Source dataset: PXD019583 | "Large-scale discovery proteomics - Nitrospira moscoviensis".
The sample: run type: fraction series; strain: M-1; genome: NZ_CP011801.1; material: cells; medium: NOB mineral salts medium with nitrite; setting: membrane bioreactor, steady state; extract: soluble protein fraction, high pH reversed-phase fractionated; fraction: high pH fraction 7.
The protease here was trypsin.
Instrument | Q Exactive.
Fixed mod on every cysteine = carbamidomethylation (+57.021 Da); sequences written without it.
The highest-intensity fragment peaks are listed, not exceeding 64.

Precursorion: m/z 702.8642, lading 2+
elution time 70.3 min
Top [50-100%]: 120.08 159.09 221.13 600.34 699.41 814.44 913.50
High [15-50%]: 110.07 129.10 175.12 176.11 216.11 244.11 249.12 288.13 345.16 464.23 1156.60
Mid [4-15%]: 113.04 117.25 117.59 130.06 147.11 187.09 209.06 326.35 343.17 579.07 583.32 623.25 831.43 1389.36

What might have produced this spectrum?
FTGWVDVPLSQR
Certainty: 99%

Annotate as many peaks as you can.
- 120.08: imm. F
- 159.09: imm. W
- 175.12: y1
- 216.11: int(GW-CO)
- 221.13: a2
- 244.11: int(GW)
- 249.12: b2
- 288.13: b3-H2O
- 343.17: int(GWV)
- 345.16: int(TGW)
- 583.32: y5-NH3
- 600.34: y5
- 699.41: y6
- 814.44: y7
- 913.50: y8
- 1156.60: y10

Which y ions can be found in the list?
y1, y5, y6, y7, y8 and y10.

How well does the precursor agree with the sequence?
Error in ppm: -4.2 (calculated m/z 702.8672).

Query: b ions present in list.
b2.